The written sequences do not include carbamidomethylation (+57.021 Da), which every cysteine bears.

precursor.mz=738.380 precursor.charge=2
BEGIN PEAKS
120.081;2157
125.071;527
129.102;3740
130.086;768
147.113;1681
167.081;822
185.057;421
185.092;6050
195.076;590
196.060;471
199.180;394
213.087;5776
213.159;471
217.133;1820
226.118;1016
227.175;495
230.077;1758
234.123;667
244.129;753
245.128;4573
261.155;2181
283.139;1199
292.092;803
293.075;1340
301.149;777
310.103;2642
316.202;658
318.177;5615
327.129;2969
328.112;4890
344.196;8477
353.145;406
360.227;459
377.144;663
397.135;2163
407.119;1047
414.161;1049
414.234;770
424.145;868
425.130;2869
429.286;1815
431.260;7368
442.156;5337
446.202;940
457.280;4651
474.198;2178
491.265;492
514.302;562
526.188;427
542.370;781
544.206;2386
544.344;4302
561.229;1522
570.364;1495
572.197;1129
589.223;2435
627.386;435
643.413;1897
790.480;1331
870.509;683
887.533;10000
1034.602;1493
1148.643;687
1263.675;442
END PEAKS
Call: DPDNFPFVILGNK
Assignment confidence: 0.99
Modifications: none
Theoretical neutral mass: 1474.7456 Da
Bonds covered: 11 of 12
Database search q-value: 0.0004
Observed mass: 1474.745 Da
Residues the ladder does not order: D1-P2
Fragment assignments: [(120.081, "immonium F"), (129.102, "y_1-H2O"), (130.086, "y_1-NH3"), (147.113, "y_1"), (185.092, "a_2"), (195.076, "b_2-H2O"), (199.180, "int(IL-CO)"), (213.087, "b_2"), (213.159, "int(VI)"), (217.133, "int(FP-CO)"), (227.175, "int(IL)"), (230.077, "int(DN)"), (244.129, "y_2-NH3"), (245.128, "int(FP)"), (261.155, "y_2"), (301.149, "y_3-NH3"), (310.103, "b_3-H2O"), (318.177, "y_3"), (327.129, "int(PDN)"), (328.112, "b_3"), (344.196, "int(PFV)"), (360.227, "int(FVI)"), (377.144, "int(DNF)"), (414.161, "a_4"), (414.234, "y_4-NH3"), (424.145, "b_4-H2O"), (425.130, "b_4-NH3"), (431.260, "y_4"), (442.156, "b_4"), (457.280, "int(PFVI)"), (474.198, "int(PDNF)"), (491.265, "int(FPFV)"), (544.344, "y_5"), (561.229, "a_5"), (570.364, "int(PFVIL)"), (572.197, "b_5-NH3"), (589.223, "b_5"), (627.386, "int(PFVILG)"), (643.413, "y_6"), (790.480, "y_7"), (870.509, "y_8-NH3"), (887.533, "y_8"), (1034.602, "y_9"), (1148.643, "y_10"), (1263.675, "y_11")]

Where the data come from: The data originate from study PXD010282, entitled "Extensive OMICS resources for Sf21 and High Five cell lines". The study's record names Spodoptera frugiperda and Trichoplusia ni. The digest was prepared with trypsin. The software merged each recognised isotope cluster into one peak at charge 1.